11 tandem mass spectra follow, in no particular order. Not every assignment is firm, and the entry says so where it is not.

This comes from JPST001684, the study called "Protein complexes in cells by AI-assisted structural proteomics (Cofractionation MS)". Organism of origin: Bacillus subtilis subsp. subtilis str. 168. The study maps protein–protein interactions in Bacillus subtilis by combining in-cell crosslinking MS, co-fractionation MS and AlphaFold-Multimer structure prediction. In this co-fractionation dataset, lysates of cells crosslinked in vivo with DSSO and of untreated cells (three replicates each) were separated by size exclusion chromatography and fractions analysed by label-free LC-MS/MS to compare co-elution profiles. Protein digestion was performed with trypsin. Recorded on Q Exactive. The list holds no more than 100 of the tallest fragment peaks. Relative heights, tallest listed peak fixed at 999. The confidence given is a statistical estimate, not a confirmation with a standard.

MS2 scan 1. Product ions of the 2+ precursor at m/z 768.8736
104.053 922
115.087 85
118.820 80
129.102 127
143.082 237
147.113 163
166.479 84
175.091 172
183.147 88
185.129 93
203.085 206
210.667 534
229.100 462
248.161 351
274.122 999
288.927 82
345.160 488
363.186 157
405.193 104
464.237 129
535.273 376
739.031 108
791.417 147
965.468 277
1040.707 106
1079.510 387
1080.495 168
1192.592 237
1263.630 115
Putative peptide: AAMALNC[+71.0371]E[+14.0157]IATDTK
Conf.: tentative
Competing matches: nothing close
Measured neutral mass: 1535.733 Da
Assignments: Imm-M at 104.053, a2+ at 115.087, y1-H2O+ at 129.102, b2+ at 143.082, y1+ at 147.113, internal AM-CO at 175.091, internal AL at 185.129, internal AM at 203.085, y2+ at 248.161, b3+ at 274.122, b4+ at 345.160, y3+ at 363.186, y4+ at 464.237, y5+ at 535.273, y7+ at 791.417, y8+ at 965.468, y9+ at 1079.510, y10+ at 1192.592, y11+ at 1263.630

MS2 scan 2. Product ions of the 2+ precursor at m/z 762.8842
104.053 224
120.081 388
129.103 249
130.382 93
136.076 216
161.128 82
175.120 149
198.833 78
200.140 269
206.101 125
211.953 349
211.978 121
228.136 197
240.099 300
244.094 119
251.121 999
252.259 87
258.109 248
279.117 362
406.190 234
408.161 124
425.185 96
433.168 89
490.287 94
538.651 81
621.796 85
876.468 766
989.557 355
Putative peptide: MFEQLGITDE(me)SLK
Conf.: speculative
Competing matches: nothing close
Measured neutral mass: 1523.754 Da
Assignments: Imm-M at 104.053, Imm-F at 120.081, y1-H2O+ at 129.103, internal EQ-H2O at 240.099, a2+ at 251.121, internal EQ at 258.109, b2+ at 279.117, b3+ at 408.161, y4+ at 490.287, y8+ at 876.468, y9+ at 989.557

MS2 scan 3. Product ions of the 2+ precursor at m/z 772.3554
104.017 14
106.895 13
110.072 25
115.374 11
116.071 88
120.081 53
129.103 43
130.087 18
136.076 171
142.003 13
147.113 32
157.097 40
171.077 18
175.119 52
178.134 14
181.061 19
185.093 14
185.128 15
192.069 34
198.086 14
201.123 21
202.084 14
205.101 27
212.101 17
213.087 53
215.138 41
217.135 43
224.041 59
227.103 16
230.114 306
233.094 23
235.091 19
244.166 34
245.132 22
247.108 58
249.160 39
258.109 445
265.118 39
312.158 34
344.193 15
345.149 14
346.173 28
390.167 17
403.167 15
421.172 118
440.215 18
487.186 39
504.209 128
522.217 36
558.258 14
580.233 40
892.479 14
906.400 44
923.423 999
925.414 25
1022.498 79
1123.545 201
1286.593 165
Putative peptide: NE[+14.0157]YTVPFVC[+71.0371]GC[+71.0371]R
Conf.: tentative
Competing matches: nothing close
Measured neutral mass: 1542.696 Da
Assignments: Imm-F at 120.081, Imm-Y at 136.076, y1+ at 175.119, internal TV at 201.123, a2+ at 230.114, internal YT-H2O at 247.108, b2+ at 258.109, internal YT at 265.118, b3-H2O+ at 403.167, b3+ at 421.172, b4-H2O+ at 504.209, b4+ at 522.217, y4+ at 580.233, y7-NH3+ at 906.400, y7+ at 923.423, y8+ at 1022.498, y9+ at 1123.545, y10+ at 1286.593

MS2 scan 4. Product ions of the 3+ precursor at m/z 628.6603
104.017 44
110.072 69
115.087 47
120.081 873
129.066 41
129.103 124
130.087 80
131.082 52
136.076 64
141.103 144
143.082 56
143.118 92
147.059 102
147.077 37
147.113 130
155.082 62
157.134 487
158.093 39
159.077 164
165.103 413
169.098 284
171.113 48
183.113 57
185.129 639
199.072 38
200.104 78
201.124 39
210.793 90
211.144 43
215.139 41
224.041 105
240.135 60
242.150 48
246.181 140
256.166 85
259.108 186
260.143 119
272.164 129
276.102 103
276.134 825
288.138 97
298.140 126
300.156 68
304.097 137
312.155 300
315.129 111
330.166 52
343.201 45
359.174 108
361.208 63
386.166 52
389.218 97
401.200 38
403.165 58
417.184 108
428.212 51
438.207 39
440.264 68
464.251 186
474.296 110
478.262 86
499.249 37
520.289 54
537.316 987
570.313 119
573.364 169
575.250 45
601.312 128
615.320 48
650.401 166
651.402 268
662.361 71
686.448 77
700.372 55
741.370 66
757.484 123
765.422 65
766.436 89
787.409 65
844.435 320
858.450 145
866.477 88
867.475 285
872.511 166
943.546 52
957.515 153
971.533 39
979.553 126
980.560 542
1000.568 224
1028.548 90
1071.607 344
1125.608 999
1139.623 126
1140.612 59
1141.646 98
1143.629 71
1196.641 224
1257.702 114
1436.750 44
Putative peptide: unassigned
Measured neutral mass: 1882.959 Da

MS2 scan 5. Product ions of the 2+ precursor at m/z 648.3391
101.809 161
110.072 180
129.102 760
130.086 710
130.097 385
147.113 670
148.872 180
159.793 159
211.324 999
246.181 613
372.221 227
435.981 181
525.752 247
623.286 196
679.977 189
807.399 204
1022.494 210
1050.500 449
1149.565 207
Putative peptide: HARE(me)DAINEVK
Conf.: speculative
Competing matches: HAR(me)EDAINEVK, speculative; HARED(me)AINEVK, speculative
The peaks do not settle the modification site.
Measured neutral mass: 1294.664 Da
Assignments for the leading candidate: Imm-H at 110.072, y1-H2O+ at 129.102, y1-NH3+ at 130.086, y1+ at 147.113, y2+ at 246.181, b9++ at 525.752, b5+ at 623.286, b9+ at 1050.500, b10+ at 1149.565

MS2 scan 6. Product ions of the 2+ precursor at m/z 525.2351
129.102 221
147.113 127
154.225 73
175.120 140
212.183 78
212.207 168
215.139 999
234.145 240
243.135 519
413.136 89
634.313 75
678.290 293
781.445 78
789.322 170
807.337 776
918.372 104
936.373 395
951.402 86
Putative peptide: none found
Measured neutral mass: 1048.456 Da

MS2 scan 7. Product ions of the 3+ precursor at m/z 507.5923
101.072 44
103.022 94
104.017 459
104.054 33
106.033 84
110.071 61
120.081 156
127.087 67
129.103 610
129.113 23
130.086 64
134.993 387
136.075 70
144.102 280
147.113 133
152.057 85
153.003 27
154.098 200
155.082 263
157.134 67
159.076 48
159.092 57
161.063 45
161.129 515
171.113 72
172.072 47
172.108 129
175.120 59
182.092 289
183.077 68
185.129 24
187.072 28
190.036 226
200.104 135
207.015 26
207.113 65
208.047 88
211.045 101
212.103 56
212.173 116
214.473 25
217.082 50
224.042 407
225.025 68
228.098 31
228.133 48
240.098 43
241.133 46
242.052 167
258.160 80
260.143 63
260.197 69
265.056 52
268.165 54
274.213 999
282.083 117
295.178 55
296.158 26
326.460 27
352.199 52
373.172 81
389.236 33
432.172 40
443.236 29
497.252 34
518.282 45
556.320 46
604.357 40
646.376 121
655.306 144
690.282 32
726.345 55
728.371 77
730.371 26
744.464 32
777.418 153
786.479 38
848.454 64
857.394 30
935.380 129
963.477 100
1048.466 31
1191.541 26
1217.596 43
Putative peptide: no confident match
Measured neutral mass: 1519.755 Da

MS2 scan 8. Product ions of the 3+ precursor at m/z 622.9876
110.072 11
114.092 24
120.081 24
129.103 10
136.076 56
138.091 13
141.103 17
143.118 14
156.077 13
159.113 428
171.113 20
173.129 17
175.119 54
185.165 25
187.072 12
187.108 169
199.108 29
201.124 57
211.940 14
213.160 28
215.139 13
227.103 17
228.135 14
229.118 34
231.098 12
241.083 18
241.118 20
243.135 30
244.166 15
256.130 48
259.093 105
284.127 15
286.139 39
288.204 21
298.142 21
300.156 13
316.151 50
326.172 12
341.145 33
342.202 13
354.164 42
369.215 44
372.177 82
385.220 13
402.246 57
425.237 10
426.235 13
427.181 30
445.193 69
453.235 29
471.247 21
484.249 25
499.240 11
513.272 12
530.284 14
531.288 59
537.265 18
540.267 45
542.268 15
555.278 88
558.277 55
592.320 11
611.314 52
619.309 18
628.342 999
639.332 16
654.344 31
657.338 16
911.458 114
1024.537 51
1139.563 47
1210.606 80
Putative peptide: SVEELVADLD(-h2o)SVPENIR
Conf.: tentative
Competing matches: SVEELVADLDS(-h2o)VPENIR, speculative
The peaks do not settle the modification site.
Measured neutral mass: 1865.941 Da
Assignments for the leading candidate: internal VA-CO at 143.118, a2+ at 159.113, internal VA at 171.113, y1+ at 175.119, internal LV-CO at 185.165, internal AD at 187.072, b2+ at 187.108, internal PE-CO at 199.108, internal VE-CO at 201.124, internal LV at 213.160, internal EL-CO at 215.139, internal PE at 227.103, internal NI at 228.135, internal VE at 229.118, internal EE-CO at 231.098, internal EE-H2O at 241.083, internal EL at 243.135, internal EE at 259.093, internal D(-h2o)SV at 284.127, internal VAD at 286.139, y2+ at 288.204, b3-H2O+ at 298.142, internal ADL at 300.156, b3+ at 316.151, internal VPE at 326.172, internal PEN at 341.145, internal ELV at 342.202, internal EEL-H2O at 354.164, internal EEL at 372.177, y3-NH3+ at 385.220, y3+ at 402.246, b4-H2O+ at 427.181, b4+ at 445.193, internal VEEL at 471.247, a5+ at 530.284, y4+ at 531.288, b5-H2O+ at 540.267, b5+ at 558.277, y5-NH3+ at 611.314, y5+ at 628.342, b6-H2O+ at 639.332, y8+ at 911.458, y9+ at 1024.537, y10+ at 1139.563, y11+ at 1210.606

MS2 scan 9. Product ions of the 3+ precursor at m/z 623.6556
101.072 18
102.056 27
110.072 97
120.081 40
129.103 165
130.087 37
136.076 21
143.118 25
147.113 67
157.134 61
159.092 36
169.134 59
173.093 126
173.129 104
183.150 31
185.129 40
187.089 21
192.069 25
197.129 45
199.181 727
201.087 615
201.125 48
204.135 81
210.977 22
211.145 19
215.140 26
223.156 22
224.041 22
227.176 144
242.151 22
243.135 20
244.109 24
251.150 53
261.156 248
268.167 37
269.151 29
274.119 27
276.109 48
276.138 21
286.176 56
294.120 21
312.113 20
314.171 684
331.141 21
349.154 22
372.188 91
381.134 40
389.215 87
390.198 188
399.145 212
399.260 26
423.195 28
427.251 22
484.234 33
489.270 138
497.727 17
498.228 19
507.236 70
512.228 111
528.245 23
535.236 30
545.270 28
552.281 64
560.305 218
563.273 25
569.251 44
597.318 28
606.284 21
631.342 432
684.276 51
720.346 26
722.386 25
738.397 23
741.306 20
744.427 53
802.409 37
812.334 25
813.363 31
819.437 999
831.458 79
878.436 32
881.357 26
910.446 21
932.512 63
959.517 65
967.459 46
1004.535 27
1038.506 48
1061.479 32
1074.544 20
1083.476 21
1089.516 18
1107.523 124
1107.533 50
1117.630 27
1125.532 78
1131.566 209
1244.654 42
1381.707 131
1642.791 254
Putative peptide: LISC[+71.0371]HLGN[+0.9840]GASIAAVEGGK
Conf.: good
Competing matches: nothing close
Measured neutral mass: 1867.945 Da
Assignments: Imm-E at 102.056, Imm-H at 110.072, y1-H2O+ at 129.103, y1-NH3+ at 130.087, y1+ at 147.113, internal IA-CO at 157.134, internal IS-CO at 173.129, internal IA at 185.129, y4-NH3++ at 187.089, a2+ at 199.181, internal IS at 201.125, y2+ at 204.135, internal HL-CO at 223.156, b2+ at 227.176, internal AAV at 242.151, internal HL at 251.150, y3+ at 261.156, internal C[+71.0371]H at 312.113, y4-H2O+ at 372.188, internal SC[+71.0371]H-H2O at 381.134, y4+ at 390.198, internal SC[+71.0371]H at 399.145, b9++ at 484.234, y5+ at 489.270, internal ISC[+71.0371]H at 512.228, y6+ at 560.305, b11++ at 563.273, y7+ at 631.342, b6+ at 738.397, y8+ at 744.427, y9+ at 831.458, y18++ at 878.436, b8+ at 910.446, y11+ at 959.517, b10+ at 1038.506, y12+ at 1074.544, b11-H2O+ at 1107.523, b11+ at 1125.532, y13+ at 1131.566, y14+ at 1244.654, y15+ at 1381.707, y17+ at 1642.791

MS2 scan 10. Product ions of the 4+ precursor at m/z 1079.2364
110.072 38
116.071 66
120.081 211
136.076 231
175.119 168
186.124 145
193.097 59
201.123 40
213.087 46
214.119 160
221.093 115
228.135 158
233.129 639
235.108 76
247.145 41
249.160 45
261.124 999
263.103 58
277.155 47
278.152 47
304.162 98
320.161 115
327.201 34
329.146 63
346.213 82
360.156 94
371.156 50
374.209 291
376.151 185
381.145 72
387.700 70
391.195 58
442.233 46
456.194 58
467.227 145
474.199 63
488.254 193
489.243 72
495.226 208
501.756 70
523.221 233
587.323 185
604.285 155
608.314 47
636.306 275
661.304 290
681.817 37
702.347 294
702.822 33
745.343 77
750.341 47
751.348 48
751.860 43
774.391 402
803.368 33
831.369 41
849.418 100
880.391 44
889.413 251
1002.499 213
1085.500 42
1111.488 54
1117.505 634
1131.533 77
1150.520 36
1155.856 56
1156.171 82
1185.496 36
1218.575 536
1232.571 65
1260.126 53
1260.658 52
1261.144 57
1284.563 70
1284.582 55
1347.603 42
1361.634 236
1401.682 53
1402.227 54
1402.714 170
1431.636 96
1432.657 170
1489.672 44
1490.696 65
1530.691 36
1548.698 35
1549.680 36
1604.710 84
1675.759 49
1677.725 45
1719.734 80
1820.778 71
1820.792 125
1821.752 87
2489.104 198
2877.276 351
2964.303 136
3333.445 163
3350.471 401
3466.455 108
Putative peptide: FDPYINVDPGTMSPYQHGEVFVTDDGAE(me)TDLDLGHYER
Conf.: fair
Competing matches: FDPYINVDPGTMSPYQHGEVFVTDDGAETD(me)LDLGHYER, speculative
The peaks do not settle the modification site.
Measured neutral mass: 4312.916 Da
Assignments for the leading candidate: Imm-H at 110.072, Imm-F at 120.081, Imm-Y at 136.076, y1+ at 175.119, internal NV-CO at 186.124, internal VT at 201.123, internal DP at 213.087, internal NV at 214.119, internal IN at 228.135, internal PY-CO at 233.129, a2+ at 235.108, internal VF at 247.145, internal YI-CO at 249.160, internal PY at 261.124, b2+ at 263.103, internal YI at 277.155, y2+ at 304.162, internal INV at 327.201, internal NVD at 329.146, internal VFV at 346.213, b3+ at 360.156, internal DPGT at 371.156, internal PYI at 374.209, internal DPY at 376.151, y6++ at 387.700, internal YIN at 391.195, internal INVD at 442.233, y3+ at 467.227, internal PGTMS at 474.199, internal PYIN at 488.254, a4+ at 495.226, y8++ at 501.756, b4+ at 523.221, internal PYINV at 587.323, y4+ at 604.285, b5+ at 636.306, y5+ at 661.304, internal PYINVD at 702.347, y13++ at 745.343, b6+ at 750.341, y6+ at 774.391, b7+ at 849.418, y7+ at 889.413, y8+ at 1002.499, y9+ at 1117.505, y31+++ at 1155.856, y10+ at 1218.575, y11+ at 1361.634, y12+ at 1432.657, y13+ at 1489.672, b28++ at 1548.698, y14+ at 1604.710, y30++ at 1675.759, y15+ at 1719.734, y16+ at 1820.792, y22+ at 2489.104, y25+ at 2877.276, y26+ at 2964.303, y30-NH3+ at 3333.445, y30+ at 3350.471

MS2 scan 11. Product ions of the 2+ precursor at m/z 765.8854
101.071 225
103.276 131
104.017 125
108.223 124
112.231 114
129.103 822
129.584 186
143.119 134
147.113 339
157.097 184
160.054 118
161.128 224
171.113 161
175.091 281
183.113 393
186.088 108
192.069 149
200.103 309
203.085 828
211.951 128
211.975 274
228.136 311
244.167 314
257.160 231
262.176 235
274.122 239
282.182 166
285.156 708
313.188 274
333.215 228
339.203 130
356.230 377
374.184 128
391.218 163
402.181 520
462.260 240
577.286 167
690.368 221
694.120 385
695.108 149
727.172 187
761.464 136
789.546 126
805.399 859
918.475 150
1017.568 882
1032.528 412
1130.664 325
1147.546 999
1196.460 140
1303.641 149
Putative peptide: no confident match
Measured neutral mass: 1529.756 Da